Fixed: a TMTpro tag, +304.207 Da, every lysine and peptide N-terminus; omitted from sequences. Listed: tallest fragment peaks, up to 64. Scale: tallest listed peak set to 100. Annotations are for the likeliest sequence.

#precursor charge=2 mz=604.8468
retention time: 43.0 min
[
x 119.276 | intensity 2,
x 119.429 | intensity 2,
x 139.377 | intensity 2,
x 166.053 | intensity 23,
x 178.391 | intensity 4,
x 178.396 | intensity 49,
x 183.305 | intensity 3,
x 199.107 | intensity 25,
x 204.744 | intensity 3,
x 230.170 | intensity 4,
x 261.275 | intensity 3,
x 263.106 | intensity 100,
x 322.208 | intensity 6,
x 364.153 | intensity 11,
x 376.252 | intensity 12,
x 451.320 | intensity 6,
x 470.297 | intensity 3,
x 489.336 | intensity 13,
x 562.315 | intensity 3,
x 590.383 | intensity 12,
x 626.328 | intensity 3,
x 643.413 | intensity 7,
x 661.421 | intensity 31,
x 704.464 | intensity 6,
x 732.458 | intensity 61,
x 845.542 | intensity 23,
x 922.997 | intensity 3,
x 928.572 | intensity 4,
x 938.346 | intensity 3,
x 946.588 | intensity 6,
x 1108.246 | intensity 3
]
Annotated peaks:
m/z 166.053: y1
m/z 199.107: y2-CH4SO
m/z 263.106: y2
m/z 364.153: y3
m/z 376.252: b1
m/z 489.336: b2
m/z 590.383: b3
m/z 643.413: b4-H2O
m/z 661.421: b4
m/z 704.464: a5
m/z 732.458: b5
m/z 845.542: b6
m/z 928.572: b7-H2O
m/z 946.588: b7
Shortlist:
1. ALTAAITPM[Oxidation] (confidence 99%)
Modifications: oxidation on M9
Monoisotopic mass: 1207.6807 Da
Precursor mass error: -1.4 ppm
Matched intensity: 76%
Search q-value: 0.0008
Protein: Eukaryotic translation initiation factor 3 subunit J (HCR1, Q05775)
Species: Saccharomyces cerevisiae
Termini: one end was not made by the enzyme
Order taken from the database: none

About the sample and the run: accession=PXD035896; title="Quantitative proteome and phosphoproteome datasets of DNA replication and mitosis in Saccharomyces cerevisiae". The sample was taken from Saccharomyces cerevisiae. Experimental condition: strain: W303; material: cells; genotype: wild type; medium: YEPD (yeast extract, peptone, glucose); method: TMT isobaric labelling. The proteins had been digested by trypsin. The technique used to fragment the peptides was HCD.